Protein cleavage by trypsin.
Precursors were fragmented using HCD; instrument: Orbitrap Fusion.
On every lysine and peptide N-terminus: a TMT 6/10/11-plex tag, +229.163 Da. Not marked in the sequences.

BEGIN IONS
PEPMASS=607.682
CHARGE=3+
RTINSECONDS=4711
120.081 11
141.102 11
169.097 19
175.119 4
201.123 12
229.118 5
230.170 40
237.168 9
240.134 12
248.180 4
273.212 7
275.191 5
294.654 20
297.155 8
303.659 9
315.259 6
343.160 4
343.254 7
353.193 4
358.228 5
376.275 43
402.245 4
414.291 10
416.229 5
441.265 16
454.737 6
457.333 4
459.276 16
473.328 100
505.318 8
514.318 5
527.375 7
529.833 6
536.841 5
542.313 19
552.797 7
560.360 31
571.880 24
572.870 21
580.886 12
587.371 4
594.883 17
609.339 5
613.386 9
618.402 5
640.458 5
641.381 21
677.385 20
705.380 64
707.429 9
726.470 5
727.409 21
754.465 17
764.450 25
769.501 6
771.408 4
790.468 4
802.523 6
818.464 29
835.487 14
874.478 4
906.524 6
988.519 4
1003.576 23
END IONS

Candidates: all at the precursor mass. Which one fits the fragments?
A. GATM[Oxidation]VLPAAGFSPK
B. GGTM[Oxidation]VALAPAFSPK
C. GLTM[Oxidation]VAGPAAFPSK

A; GATM[Oxidation]VLPAAGFSPK. Count the b and y ions that match: 13 for A, 5 for B and 5 for C.

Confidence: 99%
Fragment assignments: 120.081: immonium F, 141.102: int PA-CO, 169.097: int PA, 230.170: cleaved tag, 237.168: y2++, 240.134: int PAA, 297.155: int PAAG, 358.228: b2, 376.275: y1, 441.265: b3-H2O, 459.276: b3, 473.328: y2, 542.313: b4-CH4SO, 560.360: y3, 641.381: b5-CH4SO, 677.385: a5, 705.380: b5, 707.429: y4, 754.465: b6-CH4SO, 764.450: y5, 790.468: a6, 818.464: b6, 835.487: y6, 906.524: y7, 1003.576: y8